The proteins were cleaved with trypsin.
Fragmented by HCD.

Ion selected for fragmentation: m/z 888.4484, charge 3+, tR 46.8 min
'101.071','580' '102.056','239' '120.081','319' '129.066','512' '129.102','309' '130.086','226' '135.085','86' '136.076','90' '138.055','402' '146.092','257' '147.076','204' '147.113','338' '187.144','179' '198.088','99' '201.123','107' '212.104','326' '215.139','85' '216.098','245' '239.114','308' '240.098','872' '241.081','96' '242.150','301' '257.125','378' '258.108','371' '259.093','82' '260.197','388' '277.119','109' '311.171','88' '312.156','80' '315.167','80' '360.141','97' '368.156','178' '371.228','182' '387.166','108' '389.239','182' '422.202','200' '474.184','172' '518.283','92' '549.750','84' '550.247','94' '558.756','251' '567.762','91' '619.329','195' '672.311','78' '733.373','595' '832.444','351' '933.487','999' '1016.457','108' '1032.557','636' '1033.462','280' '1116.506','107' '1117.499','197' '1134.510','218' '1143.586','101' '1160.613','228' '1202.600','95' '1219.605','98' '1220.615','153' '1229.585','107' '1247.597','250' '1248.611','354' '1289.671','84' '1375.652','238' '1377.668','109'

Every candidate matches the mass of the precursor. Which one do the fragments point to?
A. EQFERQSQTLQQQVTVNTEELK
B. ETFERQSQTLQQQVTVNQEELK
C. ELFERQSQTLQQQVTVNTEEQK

A = EQFERQSQTLQQQVTVNTEELK. b and y ions matched: 16 for A, 5 for B and 1 for C.

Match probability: 0.99
Interpreted peaks: 101.071 imm(Q); 102.056 a1+; 120.081 imm(F); 129.102 y1-H2O+; 130.086 y1-NH3+; 147.113 y1+; 187.144 int. TL-CO; 198.088 int. QS-H2O; 201.123 int. VT; 215.139 int. TL; 216.098 int. QS; 240.098 b2-H2O+; 241.081 b2-NH3+; 242.150 int. LQ; 257.125 int. QQ; 258.108 b2+; 259.093 int. EE; 260.197 y2+; 277.119 int. FE; 315.167 int. TVN; 360.141 int. TEE; 371.228 y3-H2O+; 387.166 b3-H2O+; 389.239 y3+; 474.184 int. NTEE; 518.283 y4+; 558.756 b9-H2O++; 567.762 b9++; 619.329 y5+; 672.311 b5-H2O+; 733.373 y6+; 832.444 y7+; 933.487 y8+; 1032.557 y9+; 1033.462 b8+; 1116.506 b9-H2O+; 1117.499 b9-NH3+; 1134.510 b9+; 1143.586 y10-NH3+; 1160.613 y10+; 1219.605 a10+; 1229.585 b10-H2O+; 1247.597 b10+; 1248.611 b10+ 13C; 1375.652 b11+